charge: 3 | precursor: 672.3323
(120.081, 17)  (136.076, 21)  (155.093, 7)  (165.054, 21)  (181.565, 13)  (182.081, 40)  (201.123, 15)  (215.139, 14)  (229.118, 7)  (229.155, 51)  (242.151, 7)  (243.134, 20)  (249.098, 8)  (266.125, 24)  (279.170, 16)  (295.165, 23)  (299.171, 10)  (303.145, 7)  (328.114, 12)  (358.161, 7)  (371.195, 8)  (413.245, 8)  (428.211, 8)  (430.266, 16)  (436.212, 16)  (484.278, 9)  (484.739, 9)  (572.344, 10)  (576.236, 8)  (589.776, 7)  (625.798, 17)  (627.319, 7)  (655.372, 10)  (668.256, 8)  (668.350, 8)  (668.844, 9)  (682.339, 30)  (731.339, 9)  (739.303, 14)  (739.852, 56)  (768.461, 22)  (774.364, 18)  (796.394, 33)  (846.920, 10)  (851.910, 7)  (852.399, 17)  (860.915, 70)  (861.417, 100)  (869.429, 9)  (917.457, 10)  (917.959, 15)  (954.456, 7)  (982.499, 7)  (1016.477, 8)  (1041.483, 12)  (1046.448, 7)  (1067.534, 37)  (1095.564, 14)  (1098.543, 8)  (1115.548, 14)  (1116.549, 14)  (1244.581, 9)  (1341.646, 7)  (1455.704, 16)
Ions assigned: 136.076 = imm(Y), 182.081 = y1, 249.098 = b2-NH3, 266.125 = b2, 295.165 = y2, 299.171 = internal AIN, 358.161 = internal N(+0.98)LE, 625.798 = b11 2+, 682.339 = b12 2+, 731.339 = b13-NH3 2+, 739.303 = b7, 739.852 = b13 2+, 796.394 = b14 2+, 851.910 = b15-H2O 2+, 860.915 = b15 2+, 861.417 = b15 2+ M+1, 917.457 = b16 2+, 917.959 = b16 2+ M+1
Candidate peptides:
1) HQDSEAAINRQIN(+0.98)LELY (0.98)
Modified residues: deamidation on N13 | Explained intensity: 46% | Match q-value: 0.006 | Precursor neutral mass: 2013.975 Da | Order taken from the database: H1-Q2, D3-A7, I8-Q11

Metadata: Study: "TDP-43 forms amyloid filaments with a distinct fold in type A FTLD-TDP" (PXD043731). Sampled organism(s): Homo sapiens. Protease used: chymotrypsin. Spectra from Orbitrap Eclipse, fragmentation method HCD.